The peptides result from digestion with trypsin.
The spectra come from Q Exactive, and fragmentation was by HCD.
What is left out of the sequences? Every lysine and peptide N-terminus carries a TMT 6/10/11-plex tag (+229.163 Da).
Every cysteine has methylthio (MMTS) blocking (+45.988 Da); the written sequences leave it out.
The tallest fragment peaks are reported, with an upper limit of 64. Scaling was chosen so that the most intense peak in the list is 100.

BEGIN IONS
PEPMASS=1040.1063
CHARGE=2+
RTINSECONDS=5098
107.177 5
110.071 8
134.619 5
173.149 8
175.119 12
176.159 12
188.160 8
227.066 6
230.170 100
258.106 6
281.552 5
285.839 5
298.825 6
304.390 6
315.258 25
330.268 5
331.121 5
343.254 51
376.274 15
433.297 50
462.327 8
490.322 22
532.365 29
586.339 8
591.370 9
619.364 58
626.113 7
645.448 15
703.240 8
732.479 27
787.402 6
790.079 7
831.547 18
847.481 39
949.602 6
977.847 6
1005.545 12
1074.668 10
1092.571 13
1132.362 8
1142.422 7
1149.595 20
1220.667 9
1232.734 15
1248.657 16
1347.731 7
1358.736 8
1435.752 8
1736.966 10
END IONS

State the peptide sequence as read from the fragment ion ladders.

Since the precursor at m/z 1040.1063 has charge 2+, its neutral mass is 2078.198 Da.

The y ladder begins at 19.018 (water plus a proton) and is read from the C-terminus:
y1 376.274: +357.256 = K(+229.16)
y2 433.297: +57.023 = G
y3 532.365: +99.068 = V
y4 645.448: +113.083 = L/I
y5 732.479: +87.031 = S
y6 831.547: +99.068 = V
y? 1074.668: +243.121 = a gap that could be R + S
y? 1232.734: +158.066 = a gap that could be A + S, or G + T
y? 1736.966: +504.232 = a stretch of undetermined residues
Delta (MH+ - last y): 342.24 = L/I with the terminal +229.16

For the b series, read from the N-terminus and start from a proton (1.007):
b1 343.254: +342.247 = L/I with the terminal +229.16
b2 490.322: +147.068 = F
b3 619.364: +129.042 = E
b5 847.481: +228.117 = a gap that could be D + L/I, or E + V
b7 1005.545: +158.064 = a gap that could be A + S, or G + T
b8 1092.571: +87.026 = S
b9 1149.595: +57.024 = G
b10 1248.657: +99.062 = V
b11 1347.731: +99.074 = V

Partial sequence: LFE(228.117 Da)(158.064 Da)SGVVSLVGK. L stands for leucine or isoleucine, which have the same mass.

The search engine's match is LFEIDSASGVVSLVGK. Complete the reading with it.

Gap 228.117 -> ID (228.111)
Gap 158.064 -> SA (158.069)
The peptide's calculated mass is 2078.203 Da.

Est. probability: 0.99
Interpreted peaks: 230.170 (tag ion), 619.364 (b3), 343.254 (b1), 433.297 (y2), 847.481 (b5), 532.365 (y3), 732.479 (y5), 315.258 (a1), 490.322 (b2), 1149.595 (b9), 831.547 (y6), 1248.657 (b10), 645.448 (y4), 1232.734 (y11), 376.274 (y1), 1092.571 (b8), 1005.545 (b7), 1074.668 (y9), 1736.966 (y15), 591.370 (a3), 1220.667 (a10), 462.327 (a2), 1347.731 (b11)